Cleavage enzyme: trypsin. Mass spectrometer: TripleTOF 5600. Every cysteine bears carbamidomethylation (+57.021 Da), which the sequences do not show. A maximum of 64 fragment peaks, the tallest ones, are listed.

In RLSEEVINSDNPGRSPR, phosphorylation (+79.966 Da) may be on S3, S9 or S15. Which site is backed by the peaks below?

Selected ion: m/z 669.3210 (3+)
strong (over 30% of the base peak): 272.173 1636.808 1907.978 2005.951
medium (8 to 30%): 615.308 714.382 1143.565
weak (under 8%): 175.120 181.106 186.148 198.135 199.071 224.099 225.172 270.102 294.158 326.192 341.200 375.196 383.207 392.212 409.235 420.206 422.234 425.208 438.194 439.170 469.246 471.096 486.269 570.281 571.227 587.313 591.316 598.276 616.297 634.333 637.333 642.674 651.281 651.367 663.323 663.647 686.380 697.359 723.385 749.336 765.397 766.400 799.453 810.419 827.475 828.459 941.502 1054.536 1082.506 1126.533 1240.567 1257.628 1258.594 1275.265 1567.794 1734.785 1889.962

S15 bears the modification, and the peptide is RLSEEVINSDNPGRS(+79.97)PR. Modification at S15 explains y6 at 749.336, b10 at 1143.565 and b11 at 1257.628; modification at S9 does not. Supporting ion data: b5 at 615.308, b6 at 714.382 and b10 at 1143.565. Fit: S15, not S3.

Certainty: very strong
Peak annotations: 175.120 y1, 272.173 y2, 326.192 y6-H3PO4++, 341.200 y3-H3PO4, 383.207 y7-H3PO4++, 439.170 y3, 469.246 b4-NH3, 486.269 b4, 587.313 a5, 598.276 b5-NH3, 615.308 b5, 651.367 y6-H3PO4, 663.323 precursor-H2O+++, 663.647 precursor-NH3+++, 697.359 b6-NH3, 714.382 b6, 749.336 y6, 827.475 b7, 941.502 b8, 1126.533 b10-NH3, 1143.565 b10, 1240.567 b11-NH3, 1257.628 b11, 1567.794 b14, 1636.808 b15-H3PO4, 1734.785 b15, 2005.951 precursor